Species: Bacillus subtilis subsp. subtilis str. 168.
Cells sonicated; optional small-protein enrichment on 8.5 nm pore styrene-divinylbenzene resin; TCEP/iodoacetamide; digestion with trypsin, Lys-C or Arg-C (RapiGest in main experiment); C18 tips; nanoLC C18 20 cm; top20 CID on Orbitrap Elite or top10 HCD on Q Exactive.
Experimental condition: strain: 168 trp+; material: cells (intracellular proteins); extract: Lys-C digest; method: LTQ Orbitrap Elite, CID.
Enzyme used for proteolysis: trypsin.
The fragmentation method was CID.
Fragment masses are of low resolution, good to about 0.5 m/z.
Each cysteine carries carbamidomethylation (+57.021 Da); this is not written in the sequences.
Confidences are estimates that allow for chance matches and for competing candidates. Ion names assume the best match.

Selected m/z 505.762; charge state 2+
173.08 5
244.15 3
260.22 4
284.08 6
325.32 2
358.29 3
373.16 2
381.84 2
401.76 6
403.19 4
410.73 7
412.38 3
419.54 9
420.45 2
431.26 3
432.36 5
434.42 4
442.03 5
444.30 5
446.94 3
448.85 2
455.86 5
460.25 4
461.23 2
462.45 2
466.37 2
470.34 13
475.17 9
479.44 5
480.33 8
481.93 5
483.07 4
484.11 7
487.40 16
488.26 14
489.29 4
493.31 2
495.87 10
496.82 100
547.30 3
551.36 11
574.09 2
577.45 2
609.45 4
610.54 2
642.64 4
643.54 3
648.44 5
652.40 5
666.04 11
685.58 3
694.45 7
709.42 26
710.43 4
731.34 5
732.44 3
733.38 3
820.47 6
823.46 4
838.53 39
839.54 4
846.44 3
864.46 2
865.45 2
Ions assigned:
260.22 → y2 +LK
480.33 → y4 +GY
551.36 → y5 +A
652.40 → y6 +T
709.42 → y7 +G
838.53 → y8 +E
470.34 → y9(2+) +T
173.08 → b2 +AT
460.25 → b5 +EGT
864.46 → b9
820.47 → y8-18
284.08 → b3-18
846.44 → b9-18
496.82 → prec-18(2+)
710.43 → y7 iso1
839.54 → y8 iso1
Interpretation: ATEGTAGYLK - 0.99
Modified residues: none | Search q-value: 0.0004 | Protein: Carbamoyl phosphate synthase pyrimidine-specific large chain (pyrAB, P25994) | Position in protein: 966-975 | Protein's organism: Bacillus subtilis | Precursor neutral mass: 1009.509 Da | Order not shown by the fragments: G7-Y8